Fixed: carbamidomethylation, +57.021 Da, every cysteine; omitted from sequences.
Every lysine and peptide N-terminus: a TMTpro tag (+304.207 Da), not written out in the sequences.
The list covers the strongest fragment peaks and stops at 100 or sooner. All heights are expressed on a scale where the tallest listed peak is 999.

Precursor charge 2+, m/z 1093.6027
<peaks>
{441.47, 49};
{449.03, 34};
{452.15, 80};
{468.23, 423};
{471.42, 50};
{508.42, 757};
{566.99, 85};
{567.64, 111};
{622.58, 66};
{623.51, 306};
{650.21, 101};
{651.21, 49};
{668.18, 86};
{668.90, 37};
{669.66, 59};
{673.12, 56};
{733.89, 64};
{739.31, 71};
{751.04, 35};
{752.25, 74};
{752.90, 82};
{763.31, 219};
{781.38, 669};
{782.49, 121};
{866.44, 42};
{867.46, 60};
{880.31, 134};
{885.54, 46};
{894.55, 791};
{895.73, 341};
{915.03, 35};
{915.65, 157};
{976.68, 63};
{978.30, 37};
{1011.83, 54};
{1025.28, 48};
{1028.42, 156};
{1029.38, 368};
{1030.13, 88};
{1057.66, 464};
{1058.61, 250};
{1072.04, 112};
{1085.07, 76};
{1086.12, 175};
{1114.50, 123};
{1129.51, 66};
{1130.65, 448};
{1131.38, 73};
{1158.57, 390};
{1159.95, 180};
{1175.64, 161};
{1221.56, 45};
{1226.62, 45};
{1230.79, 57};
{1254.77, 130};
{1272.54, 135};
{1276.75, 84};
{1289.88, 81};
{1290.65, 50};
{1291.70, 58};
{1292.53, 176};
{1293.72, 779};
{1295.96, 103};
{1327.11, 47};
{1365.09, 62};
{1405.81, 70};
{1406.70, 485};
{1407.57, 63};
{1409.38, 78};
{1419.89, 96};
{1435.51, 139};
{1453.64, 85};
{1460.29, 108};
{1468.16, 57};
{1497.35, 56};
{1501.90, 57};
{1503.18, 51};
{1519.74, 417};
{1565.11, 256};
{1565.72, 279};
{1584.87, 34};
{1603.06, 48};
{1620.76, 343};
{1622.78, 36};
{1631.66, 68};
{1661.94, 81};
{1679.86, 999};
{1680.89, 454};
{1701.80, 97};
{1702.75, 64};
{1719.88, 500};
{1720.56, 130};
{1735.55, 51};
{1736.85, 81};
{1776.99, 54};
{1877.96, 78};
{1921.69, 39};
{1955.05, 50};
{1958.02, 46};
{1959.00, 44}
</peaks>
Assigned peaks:
b5	894.55
y2	508.42
b4	781.38
b6	1057.66
b1	468.23
b7	1158.57
b5 iso1	895.73
b6 iso1	1058.61
b4-H2O	763.31
y8	1292.53
y6	1028.42
b9	1435.51
b8	1272.54
b8-H2O	1254.77
b4 iso1	782.49
b3-H2O	650.21
y12-NH3	1701.80
b3	668.18
b11-NH3	1661.94
y9	1405.81
y7	1129.51
y3	622.58
y12-NH3 iso1	1702.75
y10-NH3	1501.90
b3-H2O iso1	651.21
a5	866.44
Putative peptide: YVTLIYTNYENGK
Est. probability: 99%
Lower-ranked matches: none in contention
Modifications: only the fixed ones
Molecular formula: C89[13C]14H158N18[15N]4O29
Mass error: -0.4 ppm
Taxon: Mus musculus
Neutral mass: 2185.191 Da

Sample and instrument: The sample was prepared from Mus musculus. Recorded for this sample: material: liver; mixed channels: liver from 8 mouse strains (129S1/SvImJ, A/J, C57BL/6J, CAST/EiJ, NOD/ShiLtJ, NZO/HlLtJ, PWK/PhJ, WSB/EiJ). Cleavage enzyme: trypsin. MS2 spectra: CID, acquired on Orbitrap Eclipse. Fragment tolerance: 0.5 m/z.